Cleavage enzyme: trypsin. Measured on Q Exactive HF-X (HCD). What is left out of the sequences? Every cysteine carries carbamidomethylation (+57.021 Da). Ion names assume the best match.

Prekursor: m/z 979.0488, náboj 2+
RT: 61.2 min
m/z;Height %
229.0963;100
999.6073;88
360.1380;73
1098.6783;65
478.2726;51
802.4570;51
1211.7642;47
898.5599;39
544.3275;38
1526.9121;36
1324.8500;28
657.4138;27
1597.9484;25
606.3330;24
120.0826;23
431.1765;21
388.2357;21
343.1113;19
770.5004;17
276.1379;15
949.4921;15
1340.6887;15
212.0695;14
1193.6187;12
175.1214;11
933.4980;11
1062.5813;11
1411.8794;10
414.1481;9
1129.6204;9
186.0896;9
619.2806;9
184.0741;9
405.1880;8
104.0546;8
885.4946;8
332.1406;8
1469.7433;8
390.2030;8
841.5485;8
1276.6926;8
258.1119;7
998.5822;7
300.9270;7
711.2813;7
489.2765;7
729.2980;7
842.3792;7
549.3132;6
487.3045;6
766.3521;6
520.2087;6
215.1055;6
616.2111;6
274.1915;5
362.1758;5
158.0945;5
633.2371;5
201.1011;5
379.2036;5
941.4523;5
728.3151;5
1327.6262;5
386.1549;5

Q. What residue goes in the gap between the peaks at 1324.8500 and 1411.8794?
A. Here the gap is 87.0294, a match for serine (S) with its residue mass of 87.0320.

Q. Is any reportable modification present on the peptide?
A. Yes, it has deamidation on N5.

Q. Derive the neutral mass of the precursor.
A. 1956.083 Da, the result of (m/z minus 1.00728) times 2.

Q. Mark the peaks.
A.
- b(2), 229.0963
- y(10), 999.6073
- b(3), 360.1380
- y(11), 1098.6783
- y(12), 1211.7642
- y(9), 898.5599
- y(5), 544.3275
- y(15), 1526.9121
- y(13), 1324.8500
- y(6), 657.4138
- y(16), 1597.9484
- b(4), 431.1765
- y(3), 388.2357
- b(3)-NH3, 343.1113
- y(7), 770.5004
- b(2)-NH3, 212.0695
- y(1), 175.1214
- y(14), 1411.8794
- b(4)-NH3, 414.1481
- Imm-M, 104.0546
- a(3), 332.1406
- b(7)-NH3, 729.2980
- b(8)-NH3, 842.3792
- y(4), 487.3045
- b(6)-NH3, 616.2111
- y(2), 274.1915
- y(1)-NH3, 158.0945
- b(6), 633.2371
- a(2), 201.1011
- b(9)-NH3, 941.4523
- b(7)-H2O, 728.3151

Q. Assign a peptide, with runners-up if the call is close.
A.
#1 NNMAN[+0.9840]SLLVTGAILGVNVR (confidence 99%)

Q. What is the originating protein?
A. Ornithine carbamoyltransferase (argF, A0AAW8R9Z6, Carnobacterium divergens), residues 167 to 185; number of other genes with the same peptide: 1.